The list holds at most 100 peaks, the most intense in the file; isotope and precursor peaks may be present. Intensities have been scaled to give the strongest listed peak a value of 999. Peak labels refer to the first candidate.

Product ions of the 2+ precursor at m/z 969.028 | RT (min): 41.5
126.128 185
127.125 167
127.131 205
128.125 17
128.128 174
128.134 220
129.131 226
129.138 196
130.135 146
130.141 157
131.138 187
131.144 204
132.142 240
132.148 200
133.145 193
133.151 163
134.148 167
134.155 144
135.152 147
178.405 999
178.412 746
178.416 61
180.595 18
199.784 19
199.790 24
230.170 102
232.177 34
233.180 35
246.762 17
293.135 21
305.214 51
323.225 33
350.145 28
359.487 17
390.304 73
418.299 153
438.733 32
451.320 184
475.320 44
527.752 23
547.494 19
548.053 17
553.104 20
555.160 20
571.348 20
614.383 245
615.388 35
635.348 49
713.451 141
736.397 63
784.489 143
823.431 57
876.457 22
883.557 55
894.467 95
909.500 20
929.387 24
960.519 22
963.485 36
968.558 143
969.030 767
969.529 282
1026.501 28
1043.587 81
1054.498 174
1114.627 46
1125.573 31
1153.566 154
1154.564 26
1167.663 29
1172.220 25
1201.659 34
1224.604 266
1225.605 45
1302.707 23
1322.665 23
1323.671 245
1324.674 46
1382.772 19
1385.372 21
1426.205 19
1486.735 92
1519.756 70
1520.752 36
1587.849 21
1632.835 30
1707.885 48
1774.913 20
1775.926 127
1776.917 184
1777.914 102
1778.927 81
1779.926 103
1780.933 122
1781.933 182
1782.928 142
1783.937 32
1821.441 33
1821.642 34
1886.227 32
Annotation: 451.320 [y1], 614.383 [y2], 713.451 [y3], 784.489 [y4], 883.557 [y5], 1043.587 [y6], 1114.627 [y7], 1201.659 [y8], 1302.707 [y9], 1519.756 [y11], 418.299 [b1], 475.320 [b2], 635.348 [b3], 736.397 [b4], 823.431 [b5], 894.467 [b6], 1054.498 [b7], 1153.566 [b8], 1224.604 [b9], 1323.671 [b10], 1486.735 [b11], 876.457 [b6-H2O], 390.304 [a1], 1026.501 [a7], 1125.573 [a8], 960.519 [parent-NH3++], 969.030 [parent++], 305.214 [tag ion], 126.128 [tag reporter], 127.125 [tag reporter], 127.131 [tag reporter], 128.125 [tag reporter], 128.128 [tag reporter], 128.134 [tag reporter], 129.131 [tag reporter], 129.138 [tag reporter], 130.135 [tag reporter], 130.141 [tag reporter], 131.138 [tag reporter], 131.144 [tag reporter], 132.142 [tag reporter], 132.148 [tag reporter], 133.145 [tag reporter], 133.151 [tag reporter], 134.148 [tag reporter], 134.155 [tag reporter], 135.152 [tag reporter], 615.388 [y2 isotope], 969.529 [parent++ isotope], 1154.564 [b8 isotope], 1225.605 [b9 isotope], 1324.674 [b10 isotope], 1520.752 [y11 isotope]
Best candidate: [TMTpro]-LGC[Carbamidomethyl]TSAC[Carbamidomethyl]VAVYK[TMTpro] [99%]
Chemical formula: C72[13C]14H143N17[15N]4O24S2
Monoisotopic mass: 1936.0407 Da
Backbone bonds with an ion: 11 of 11
Protein's organism: Homo sapiens
Neutral mass: 1936.041 Da
Order taken from the database: none

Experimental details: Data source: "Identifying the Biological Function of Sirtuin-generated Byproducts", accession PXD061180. Sample organism: Homo sapiens. Experimental condition: strain: HCT116; material: cell lysate; extract: soluble fraction after 48-58 °C heat gradient; multiplexed treatments: water control, O-acetyl-ADP-ribose, ADP-ribose, nicotinamide, NAD, AMP (1 mM each). Digestion was done with trypsin. Instrument used: Orbitrap Fusion Lumos. Fragmentation used: HCD.